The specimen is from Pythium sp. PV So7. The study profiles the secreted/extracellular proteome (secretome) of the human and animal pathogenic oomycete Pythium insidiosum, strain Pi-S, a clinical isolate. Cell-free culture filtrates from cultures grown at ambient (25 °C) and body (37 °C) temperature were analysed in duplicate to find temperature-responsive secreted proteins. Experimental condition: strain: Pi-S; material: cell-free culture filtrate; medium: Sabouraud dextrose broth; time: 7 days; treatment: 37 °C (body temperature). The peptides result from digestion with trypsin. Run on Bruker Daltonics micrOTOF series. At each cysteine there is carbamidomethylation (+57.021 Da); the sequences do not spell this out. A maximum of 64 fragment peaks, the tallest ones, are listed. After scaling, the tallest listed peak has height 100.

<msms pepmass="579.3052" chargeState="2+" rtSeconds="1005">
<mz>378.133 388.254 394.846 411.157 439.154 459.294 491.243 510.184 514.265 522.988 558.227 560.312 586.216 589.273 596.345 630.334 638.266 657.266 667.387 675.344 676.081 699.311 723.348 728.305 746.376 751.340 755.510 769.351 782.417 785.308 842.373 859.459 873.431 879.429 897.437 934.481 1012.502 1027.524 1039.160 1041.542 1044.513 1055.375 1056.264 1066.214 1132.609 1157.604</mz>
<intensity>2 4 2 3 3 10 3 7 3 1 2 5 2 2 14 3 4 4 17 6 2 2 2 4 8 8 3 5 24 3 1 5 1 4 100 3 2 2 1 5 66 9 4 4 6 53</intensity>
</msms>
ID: LFDDAHAAGLK
Certainty: near certain
Also possible: -
Molecular formula: C52H80N14O16
Calculated monoisotopic mass: 1156.5877 Da
Mass error: +7.1 ppm
Share of listed intensity explained: 58%
Cleavages seen: 7 of 10
Neutral mass: 1156.596 Da
Fragment ions: y4 at 388.254, internal-DDAH at 439.154, y5 at 459.294, y6 at 596.345, y7 at 667.387, b6 at 699.311, y8 at 782.417, y9-H2O at 879.429, y9 at 897.437, y10 at 1044.513